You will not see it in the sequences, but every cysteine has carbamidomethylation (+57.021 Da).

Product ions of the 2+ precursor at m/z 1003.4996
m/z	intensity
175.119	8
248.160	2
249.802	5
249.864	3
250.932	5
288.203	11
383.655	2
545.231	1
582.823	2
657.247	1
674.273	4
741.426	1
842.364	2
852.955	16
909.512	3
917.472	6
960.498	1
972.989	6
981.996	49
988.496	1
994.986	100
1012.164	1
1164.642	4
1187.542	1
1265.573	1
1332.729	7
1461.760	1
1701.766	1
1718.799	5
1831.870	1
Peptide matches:
- [Carbamyl]-EESREPAPASPAPAGVEIR (85%)
- something else (15%)
Mods: carbamylation on the N-terminus
Theoretical neutral mass: 2004.9865 Da
Precursor error: -0.9 ppm
Matched intensity: 70%
Protein match: Isoform LCRMP-4 of Dihydropyrimidinase-related protein 3 (DPYSL3, Q14195-2)
Position in protein: 93-111
Species: Homo sapiens
Precursor neutral mass: 2004.985 Da
Stretches of unproven order: S3-R4, P6-A7, P8-S10, P11-A12, P13-E17
Peak labels:
175.119  y1
288.203  y2
545.231  b4
582.823  y12^2+
657.247  b5-17
674.273  b5
741.426  y7
842.364  b7
852.955  y17^2+
909.512  y9
917.472  y18^2+
994.986  precursor-17^2+
1164.642  y12
1265.573  b12
1332.729  y14
1461.760  y15
1701.766  b17-17
1718.799  b17
1831.870  b18

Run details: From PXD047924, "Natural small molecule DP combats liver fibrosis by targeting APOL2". Species of origin: Homo sapiens. Conditions of this sample: strain: LX-2; material: hepatic stellate cells (live-cell labeling); comparison: 20 µM DP-PT probe versus 20 µM DP-PT probe plus 100 µM DP. Digest: trypsin. Peptides were fragmented with HCD and the spectra were recorded on Q Exactive.